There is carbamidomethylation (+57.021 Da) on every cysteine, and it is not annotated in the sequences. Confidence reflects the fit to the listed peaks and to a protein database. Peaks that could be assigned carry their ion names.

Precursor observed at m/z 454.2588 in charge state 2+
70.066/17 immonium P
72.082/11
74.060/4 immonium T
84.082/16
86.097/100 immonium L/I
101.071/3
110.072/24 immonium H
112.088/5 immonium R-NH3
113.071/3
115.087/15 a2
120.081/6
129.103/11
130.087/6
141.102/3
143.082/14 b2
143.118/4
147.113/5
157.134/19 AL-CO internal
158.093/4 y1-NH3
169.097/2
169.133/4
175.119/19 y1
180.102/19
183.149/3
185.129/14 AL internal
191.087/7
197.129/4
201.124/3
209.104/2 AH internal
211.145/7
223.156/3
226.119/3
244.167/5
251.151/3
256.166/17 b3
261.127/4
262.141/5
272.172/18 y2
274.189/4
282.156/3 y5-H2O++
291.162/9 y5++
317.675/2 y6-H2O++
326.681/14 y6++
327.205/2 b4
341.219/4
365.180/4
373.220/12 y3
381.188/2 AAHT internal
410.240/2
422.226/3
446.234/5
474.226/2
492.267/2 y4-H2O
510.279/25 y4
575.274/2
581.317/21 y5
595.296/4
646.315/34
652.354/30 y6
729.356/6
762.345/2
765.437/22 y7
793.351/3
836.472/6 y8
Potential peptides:
* AALAAHTPR [near certain, 99%]
Modifications: none
Theoretical neutral mass: 906.5035 Da
Precursor mass error: -0.6 ppm
Share of listed intensity explained: 66%
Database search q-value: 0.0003
Protein match: Alkaline phosphatase synthesis transcriptional regulatory protein PhoP (phoP2, A0ABY3YYH7)
Location: 140-148
Observed mass: 906.503 Da

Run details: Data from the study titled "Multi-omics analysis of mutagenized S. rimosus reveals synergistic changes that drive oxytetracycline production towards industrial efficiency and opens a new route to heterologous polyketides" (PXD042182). Source organism: Streptomyces rimosus subsp. rimosus. Experimental condition: material: cells. The peptides result from digestion with trypsin. Note that the instrument was Q Exactive HF. The peak lists were processed by MaxQuant, which moves fragments of known charge to their 1+ m/z.